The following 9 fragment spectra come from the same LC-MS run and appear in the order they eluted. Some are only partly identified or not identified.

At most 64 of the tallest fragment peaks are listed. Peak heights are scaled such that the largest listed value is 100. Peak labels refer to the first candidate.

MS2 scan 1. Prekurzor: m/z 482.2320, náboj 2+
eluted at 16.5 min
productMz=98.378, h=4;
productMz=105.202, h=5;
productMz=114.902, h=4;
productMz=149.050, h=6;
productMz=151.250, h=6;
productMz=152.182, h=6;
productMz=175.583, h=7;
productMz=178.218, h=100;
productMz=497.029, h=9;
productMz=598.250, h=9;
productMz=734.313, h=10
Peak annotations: 734.31 -> y7+
ID: KTPC(+57.02)GEGSK, probability 60%

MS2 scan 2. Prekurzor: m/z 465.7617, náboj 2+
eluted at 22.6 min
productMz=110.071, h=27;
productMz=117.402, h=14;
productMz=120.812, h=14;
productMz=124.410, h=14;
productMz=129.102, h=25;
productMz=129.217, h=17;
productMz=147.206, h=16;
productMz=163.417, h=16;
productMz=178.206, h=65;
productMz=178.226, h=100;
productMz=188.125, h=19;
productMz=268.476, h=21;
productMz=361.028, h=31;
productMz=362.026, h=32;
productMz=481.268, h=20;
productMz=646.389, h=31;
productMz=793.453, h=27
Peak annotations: 646.39 -> y5+; 793.45 -> y6+; 129.10 -> y1-H2O+; 110.07 -> H immonium
ID: HFLGSK(+114.04)K, probability 65% or HFLGSKK(+114.04), probability 5%

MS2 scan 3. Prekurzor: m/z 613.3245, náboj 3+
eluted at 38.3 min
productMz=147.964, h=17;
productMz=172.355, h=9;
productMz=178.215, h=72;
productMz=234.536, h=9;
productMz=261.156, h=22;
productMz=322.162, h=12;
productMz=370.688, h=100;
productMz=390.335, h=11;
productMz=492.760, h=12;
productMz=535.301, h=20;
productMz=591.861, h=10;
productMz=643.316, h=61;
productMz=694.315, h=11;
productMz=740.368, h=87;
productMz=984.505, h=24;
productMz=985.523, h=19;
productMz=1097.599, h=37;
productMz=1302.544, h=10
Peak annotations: -
ID: no reliable match

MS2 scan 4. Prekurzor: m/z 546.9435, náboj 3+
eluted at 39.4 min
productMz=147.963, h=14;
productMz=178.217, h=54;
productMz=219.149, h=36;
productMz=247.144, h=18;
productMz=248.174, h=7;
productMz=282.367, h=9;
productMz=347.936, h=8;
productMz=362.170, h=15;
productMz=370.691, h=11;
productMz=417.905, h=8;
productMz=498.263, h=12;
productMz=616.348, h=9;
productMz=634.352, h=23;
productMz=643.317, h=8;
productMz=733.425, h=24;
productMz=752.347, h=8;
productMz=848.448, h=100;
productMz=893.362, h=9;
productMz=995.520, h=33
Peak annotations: -
ID: unknown

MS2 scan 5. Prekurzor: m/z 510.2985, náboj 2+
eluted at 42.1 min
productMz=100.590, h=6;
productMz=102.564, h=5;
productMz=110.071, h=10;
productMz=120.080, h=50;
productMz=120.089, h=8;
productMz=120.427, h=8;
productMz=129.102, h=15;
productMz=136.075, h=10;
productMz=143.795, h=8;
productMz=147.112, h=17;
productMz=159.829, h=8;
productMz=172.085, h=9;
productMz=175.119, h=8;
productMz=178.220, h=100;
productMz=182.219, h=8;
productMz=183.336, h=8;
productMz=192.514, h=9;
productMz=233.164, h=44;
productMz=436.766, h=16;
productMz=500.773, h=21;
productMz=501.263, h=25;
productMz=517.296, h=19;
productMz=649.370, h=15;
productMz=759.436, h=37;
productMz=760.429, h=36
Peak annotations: -
ID: unknown

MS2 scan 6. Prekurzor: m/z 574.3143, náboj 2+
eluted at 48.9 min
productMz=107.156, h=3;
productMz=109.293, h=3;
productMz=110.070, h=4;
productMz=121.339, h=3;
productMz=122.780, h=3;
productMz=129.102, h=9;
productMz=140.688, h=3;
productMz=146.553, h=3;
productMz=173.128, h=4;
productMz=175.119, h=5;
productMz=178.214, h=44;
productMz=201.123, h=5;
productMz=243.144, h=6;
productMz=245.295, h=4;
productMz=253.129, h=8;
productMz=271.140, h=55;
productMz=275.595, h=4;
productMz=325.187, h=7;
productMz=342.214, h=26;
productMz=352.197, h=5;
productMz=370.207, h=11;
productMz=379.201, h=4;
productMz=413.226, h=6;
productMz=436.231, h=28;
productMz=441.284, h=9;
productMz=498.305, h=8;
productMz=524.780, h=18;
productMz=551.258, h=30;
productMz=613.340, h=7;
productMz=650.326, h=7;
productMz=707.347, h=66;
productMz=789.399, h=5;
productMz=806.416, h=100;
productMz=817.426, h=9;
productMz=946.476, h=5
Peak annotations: -
ID: none found

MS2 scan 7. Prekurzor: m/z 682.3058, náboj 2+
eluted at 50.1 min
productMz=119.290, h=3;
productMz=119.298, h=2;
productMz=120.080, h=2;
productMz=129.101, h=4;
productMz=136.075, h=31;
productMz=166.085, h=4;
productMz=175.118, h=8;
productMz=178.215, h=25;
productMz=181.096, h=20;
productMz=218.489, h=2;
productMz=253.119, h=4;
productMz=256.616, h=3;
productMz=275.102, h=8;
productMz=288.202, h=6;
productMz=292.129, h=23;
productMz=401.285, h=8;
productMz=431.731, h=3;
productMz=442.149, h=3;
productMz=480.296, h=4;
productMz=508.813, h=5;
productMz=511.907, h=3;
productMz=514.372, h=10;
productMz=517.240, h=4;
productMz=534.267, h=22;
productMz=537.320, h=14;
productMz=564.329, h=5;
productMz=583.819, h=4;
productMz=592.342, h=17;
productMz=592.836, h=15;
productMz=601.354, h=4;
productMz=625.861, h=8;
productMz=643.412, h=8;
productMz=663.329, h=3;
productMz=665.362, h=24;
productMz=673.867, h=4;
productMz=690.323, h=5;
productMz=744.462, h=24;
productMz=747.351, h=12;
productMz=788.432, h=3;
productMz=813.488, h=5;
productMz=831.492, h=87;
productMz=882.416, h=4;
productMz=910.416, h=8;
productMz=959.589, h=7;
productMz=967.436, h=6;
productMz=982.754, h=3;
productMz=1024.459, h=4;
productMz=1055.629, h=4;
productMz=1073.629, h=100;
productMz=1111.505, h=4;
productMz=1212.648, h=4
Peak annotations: -
ID: no confident match

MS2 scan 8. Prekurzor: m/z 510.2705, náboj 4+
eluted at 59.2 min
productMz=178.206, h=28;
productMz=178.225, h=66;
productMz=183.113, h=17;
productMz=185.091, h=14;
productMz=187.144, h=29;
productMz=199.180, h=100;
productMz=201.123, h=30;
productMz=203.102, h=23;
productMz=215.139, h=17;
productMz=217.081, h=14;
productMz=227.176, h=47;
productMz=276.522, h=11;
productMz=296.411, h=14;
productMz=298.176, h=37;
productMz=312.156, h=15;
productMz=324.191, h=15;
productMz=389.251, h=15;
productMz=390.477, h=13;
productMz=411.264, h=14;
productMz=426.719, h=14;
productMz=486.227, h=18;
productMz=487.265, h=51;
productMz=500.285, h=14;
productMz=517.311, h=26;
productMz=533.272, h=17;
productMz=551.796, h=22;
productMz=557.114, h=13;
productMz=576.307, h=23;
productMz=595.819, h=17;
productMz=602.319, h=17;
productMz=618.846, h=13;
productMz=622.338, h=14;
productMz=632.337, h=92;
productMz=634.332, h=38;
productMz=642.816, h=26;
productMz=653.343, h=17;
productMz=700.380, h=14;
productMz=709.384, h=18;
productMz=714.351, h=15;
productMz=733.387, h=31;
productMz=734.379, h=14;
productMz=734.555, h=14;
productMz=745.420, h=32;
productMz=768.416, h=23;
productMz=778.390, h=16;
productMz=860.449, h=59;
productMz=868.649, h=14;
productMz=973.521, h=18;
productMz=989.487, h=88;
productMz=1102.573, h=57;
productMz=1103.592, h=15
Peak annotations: 632.34 -> y5+; 733.39 -> b5+; 653.34 -> b11++
ID: VVEK(+114.04)YFSGPAITLENTR, probability 45%

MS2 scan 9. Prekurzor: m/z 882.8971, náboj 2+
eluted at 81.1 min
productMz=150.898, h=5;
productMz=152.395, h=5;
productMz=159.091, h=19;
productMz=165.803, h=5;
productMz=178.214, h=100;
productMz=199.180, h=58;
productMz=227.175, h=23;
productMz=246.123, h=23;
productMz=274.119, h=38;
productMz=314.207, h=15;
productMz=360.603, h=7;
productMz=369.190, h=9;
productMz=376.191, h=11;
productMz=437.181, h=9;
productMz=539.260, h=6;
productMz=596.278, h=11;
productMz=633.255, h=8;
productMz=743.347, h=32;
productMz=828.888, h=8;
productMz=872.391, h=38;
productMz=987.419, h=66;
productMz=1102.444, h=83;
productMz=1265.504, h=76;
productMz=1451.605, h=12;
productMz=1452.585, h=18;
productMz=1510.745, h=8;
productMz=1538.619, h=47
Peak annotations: -
ID: unknown

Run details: Source species: Homo sapiens. Experimental condition: strain: HEK293T; material: cells; genotype: mysterin RZ finger mutant (H4509A) overexpression; extract: K-ε-GG ubiquitin remnant peptide enrichment. The proteins were cleaved with trypsin. These are HCD spectra acquired on Orbitrap Fusion Lumos.